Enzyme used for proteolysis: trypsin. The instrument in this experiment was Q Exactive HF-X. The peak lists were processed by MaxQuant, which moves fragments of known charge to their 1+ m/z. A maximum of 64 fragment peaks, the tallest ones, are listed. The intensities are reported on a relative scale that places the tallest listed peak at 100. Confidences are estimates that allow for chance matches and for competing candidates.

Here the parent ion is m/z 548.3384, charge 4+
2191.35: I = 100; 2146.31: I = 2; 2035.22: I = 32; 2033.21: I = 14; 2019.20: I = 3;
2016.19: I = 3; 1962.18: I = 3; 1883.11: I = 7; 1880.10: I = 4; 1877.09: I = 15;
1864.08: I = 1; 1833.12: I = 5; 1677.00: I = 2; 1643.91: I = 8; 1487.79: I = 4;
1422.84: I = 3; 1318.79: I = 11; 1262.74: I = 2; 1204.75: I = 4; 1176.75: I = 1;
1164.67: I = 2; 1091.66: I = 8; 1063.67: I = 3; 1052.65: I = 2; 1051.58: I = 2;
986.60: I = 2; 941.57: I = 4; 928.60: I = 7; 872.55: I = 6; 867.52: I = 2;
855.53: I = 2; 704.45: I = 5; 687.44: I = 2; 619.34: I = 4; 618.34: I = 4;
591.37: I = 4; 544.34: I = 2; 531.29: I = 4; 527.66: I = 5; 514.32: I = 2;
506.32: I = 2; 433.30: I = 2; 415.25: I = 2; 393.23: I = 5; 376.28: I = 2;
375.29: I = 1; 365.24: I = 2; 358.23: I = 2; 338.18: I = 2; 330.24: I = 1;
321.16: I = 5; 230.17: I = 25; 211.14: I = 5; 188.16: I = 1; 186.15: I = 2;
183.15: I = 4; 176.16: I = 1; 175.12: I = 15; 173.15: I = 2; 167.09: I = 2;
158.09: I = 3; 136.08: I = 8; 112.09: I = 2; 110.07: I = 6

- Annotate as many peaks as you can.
  y1 = 175.12; y6 = 872.55; y7 = 986.60; y9 = 1262.74; y13 = 1833.12; b1 = 358.23; b2 = 415.25; b3 = 514.32; b5 = 928.60; b6 = 1091.66; b7 = 1204.75; b8 = 1318.79; y1-NH3 = 158.09; y4-NH3 = 687.44; y6-NH3 = 855.53; a1 = 330.24; a6 = 1063.67; a7 = 1176.75; imm(R-NH3) = 112.09; imm(Y) = 136.08; cleaved tag = 230.17

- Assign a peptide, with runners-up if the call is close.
  - [TMT6plex]-QGVGK[TMT6plex]YINPAATK[TMT6plex]R: 0.99

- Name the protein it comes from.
  RING-type E3 ubiquitin-protein ligase PPIL2 (PPIL2, Q13356), residues 478 to 491.

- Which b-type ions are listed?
  b1, b2, b3, b5, b6, b7 and b8.

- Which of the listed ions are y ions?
  y1, y6, y7, y9 and y13.

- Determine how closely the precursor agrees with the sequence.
  The calculated m/z is 548.3386, so the error is -0.4 ppm.